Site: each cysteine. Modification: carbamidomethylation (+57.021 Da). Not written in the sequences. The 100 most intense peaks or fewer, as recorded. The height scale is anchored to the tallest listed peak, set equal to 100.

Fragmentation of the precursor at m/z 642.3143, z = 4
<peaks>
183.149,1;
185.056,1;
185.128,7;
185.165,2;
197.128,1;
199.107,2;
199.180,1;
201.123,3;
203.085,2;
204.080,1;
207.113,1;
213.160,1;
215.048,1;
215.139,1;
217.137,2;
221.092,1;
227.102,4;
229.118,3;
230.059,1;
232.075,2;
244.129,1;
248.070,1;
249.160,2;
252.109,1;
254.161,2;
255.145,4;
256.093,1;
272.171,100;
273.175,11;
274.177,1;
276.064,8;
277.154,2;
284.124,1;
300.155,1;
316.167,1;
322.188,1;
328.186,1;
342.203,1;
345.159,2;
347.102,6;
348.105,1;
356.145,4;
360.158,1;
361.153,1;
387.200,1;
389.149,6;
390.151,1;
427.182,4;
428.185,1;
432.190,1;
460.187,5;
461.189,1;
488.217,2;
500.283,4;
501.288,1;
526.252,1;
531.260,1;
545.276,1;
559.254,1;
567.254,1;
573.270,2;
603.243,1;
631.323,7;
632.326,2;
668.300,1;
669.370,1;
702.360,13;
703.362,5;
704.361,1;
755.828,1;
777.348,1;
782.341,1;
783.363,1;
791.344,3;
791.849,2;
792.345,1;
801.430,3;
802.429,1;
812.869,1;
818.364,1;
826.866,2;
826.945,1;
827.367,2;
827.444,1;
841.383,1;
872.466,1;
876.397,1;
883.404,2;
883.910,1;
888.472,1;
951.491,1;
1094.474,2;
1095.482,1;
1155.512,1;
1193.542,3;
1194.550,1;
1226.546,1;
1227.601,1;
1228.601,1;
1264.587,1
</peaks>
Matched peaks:
mz,ion
272.171,y2
387.200,y3
500.283,y4
631.323,y5
316.167,y5^2+
702.360,y6
801.430,y7
872.466,y8
1227.601,y11
185.128,b2
345.159,b3
460.187,b4
573.270,b5
783.363,b14^2+
883.404,b16^2+
254.161,y2-H2O
255.145,y2-NH3
432.190,a4
545.276,a5
185.165,internal-LV-CO
199.107,internal-TP
201.123,internal-DL-CO
203.085,internal-AM
204.080,internal-AC-CO
213.160,internal-LV
227.102,internal-PE
229.118,internal-DL
232.075,internal-AC
248.070,internal-CD-CO
276.064,internal-CD
300.155,internal-EAV
328.186,internal-DLV
347.102,internal-ACD
356.145,internal-PEE
360.158,internal-MID
389.149,internal-CDL
427.182,internal-PEEA
488.217,internal-CDLV
526.252,internal-PEEAV
273.175,y2 isotope
274.177,y2 2nd isotope
348.105,internal-ACD isotope
390.151,internal-CDL isotope
428.185,internal-PEEA isotope
461.189,b4 isotope
501.288,y4 isotope
632.326,y5 isotope
703.362,y6 isotope
704.361,y6 2nd isotope
802.429,y7 isotope
883.910,b16^2+ isotope
1228.601,y11 isotope
Matches:
1. IACDLVDEGHKTPEEAVAMIDPR - firm
Modified residues: only the fixed ones
Theoretical neutral mass: 2565.2203 Da
Precursor error: +3.0 ppm
Explained intensity: 81%
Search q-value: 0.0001
From protein: Pyruvate, phosphate dikinase (ppdK, A0AAQ2UFV3)
Taxon: Roseburia intestinalis
Neutral mass: 2565.228 Da
Stretches of unproven order: I1-A2, V6-T12, P13-E14, P22-R23

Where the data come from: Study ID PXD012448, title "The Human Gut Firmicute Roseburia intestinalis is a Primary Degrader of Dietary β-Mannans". Biological source: Roseburia intestinalis L1-82. Mid-exponential cultures; bead-beating lysis, TCA precipitation, SDS-PAGE cut into five slices, in-gel tryptic digestion, C18 ZipTip desalting; nanoLC-MS/MS on Q Exactive; MaxQuant label-free quantification. Sample conditions: strain: L1-82; genome: PRJNA30005; medium: YCFA with 0.5% glucose; time: mid-exponential phase. The protease here was trypsin. Tandem mass spectra were obtained on Q Exactive by means of HCD fragmentation.